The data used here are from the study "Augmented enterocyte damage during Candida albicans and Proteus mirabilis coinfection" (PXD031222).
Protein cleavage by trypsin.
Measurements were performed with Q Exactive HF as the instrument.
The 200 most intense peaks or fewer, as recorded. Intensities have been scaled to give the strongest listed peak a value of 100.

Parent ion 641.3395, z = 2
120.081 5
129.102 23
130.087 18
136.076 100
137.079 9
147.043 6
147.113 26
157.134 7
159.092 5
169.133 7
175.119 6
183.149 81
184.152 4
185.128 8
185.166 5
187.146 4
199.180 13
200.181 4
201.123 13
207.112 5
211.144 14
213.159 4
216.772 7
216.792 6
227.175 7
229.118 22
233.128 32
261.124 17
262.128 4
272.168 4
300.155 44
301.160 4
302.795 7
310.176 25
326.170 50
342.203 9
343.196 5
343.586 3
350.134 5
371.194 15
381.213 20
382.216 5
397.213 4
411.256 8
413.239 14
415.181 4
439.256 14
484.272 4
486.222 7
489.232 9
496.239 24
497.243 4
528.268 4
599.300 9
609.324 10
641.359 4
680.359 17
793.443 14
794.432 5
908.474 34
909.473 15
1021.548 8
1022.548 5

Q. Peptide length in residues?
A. It has 11 residues.

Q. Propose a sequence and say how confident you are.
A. YPIDIAIDAYK [0.99]

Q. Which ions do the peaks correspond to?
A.
129.102: y1-H2O
130.087: y1-NH3
136.076: immonium Y
137.079: immonium Y isotope
147.113: y1
157.134: int IA-CO
183.149: int PI-CO
184.152: int PI-CO isotope
185.128: int IA
201.123: int ID-CO
211.144: int PI
229.118: int ID
233.128: a2
261.124: b2
262.128: b2 isotope
300.155: int DIA
301.160: int DIA isotope
310.176: y2
326.170: int PID
342.203: int IDI
350.134: int DAY
371.194: int AIDA
381.213: y3
382.216: y3 isotope
413.239: int IDIA
439.256: int PIDI
489.232: b4
496.239: y4
497.243: y4 isotope
609.324: y5
680.359: y6
793.443: y7
908.474: y8
909.473: y8 isotope
1021.548: y9
1022.548: y9 isotope

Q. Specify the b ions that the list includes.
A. b2 and b4.

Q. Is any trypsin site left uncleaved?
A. It has none.

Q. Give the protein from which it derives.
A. Peptidase T (pepT, B4EU85, Proteus mirabilis), residues 334 to 344.